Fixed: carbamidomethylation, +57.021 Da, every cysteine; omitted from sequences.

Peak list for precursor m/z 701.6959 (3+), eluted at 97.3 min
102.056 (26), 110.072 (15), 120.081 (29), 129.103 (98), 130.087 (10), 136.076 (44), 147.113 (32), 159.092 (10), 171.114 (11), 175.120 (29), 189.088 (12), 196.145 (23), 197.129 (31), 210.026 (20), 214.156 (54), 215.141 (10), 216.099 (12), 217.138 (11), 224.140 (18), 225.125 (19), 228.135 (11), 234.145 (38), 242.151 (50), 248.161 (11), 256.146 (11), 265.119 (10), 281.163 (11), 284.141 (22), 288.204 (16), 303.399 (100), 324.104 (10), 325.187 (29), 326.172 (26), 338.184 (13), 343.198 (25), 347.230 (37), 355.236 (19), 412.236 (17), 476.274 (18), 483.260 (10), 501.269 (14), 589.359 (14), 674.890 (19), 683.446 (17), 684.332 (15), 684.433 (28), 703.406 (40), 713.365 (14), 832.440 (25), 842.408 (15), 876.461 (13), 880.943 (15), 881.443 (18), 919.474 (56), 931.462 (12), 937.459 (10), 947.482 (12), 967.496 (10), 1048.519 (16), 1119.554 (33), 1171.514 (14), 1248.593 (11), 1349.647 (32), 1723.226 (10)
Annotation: 147.113 = y1 +K, 234.145 = y2 +S, 347.230 = y3 +L, 476.274 = y4 +E, 589.359 = y5 +L, 703.406 = y6 +N, 832.440 = y7 +E, 919.474 = y8 +S, 1048.519 = y9 +E, 1119.554 = y10 +A, 1248.593 = y11 +E, 1349.647 = y12 +T, 880.943 = y15(2+) +PWK, 931.462 = y16(2+) +T, 242.151 = b2 +QL, 343.198 = b3 +T, 129.103 = y1-H2O, 130.087 = y1-NH3, 224.140 = b2-H2O, 225.125 = b2-NH3, 325.187 = b3-H2O, 326.172 = b3-NH3, 967.496 = b8-NH3, 214.156 = a2, 197.129 = LT-H2O internal, 215.141 = LT internal, 228.135 = NL internal, 256.146 = PW-CO internal, 284.141 = PW internal, 412.236 = PWK internal, 713.365 = PWKTEA internal, 102.056 = immonium E, 159.092 = immonium W, 881.443 = y15(2+) M+1
Shortlist:
1. QLTPWKTEAESENLELSK (confidence 0.99)
Theoretical neutral mass: 2102.0532 Da; Backbone bonds with an ion: 14 of 17; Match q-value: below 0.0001; Protein match: GH05406p (mRpS30, Q9VXP3); Residues: 259-276; Protein's organism: Drosophila melanogaster; Measured neutral mass: 2102.066 Da; Residues the ladder does not order: Q1-L2, P4-K6

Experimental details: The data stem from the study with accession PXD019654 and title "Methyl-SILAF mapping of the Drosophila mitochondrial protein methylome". Taxonomy: Drosophila melanogaster. Protein digestion was performed with trypsin. Fragmentation was done with HCD.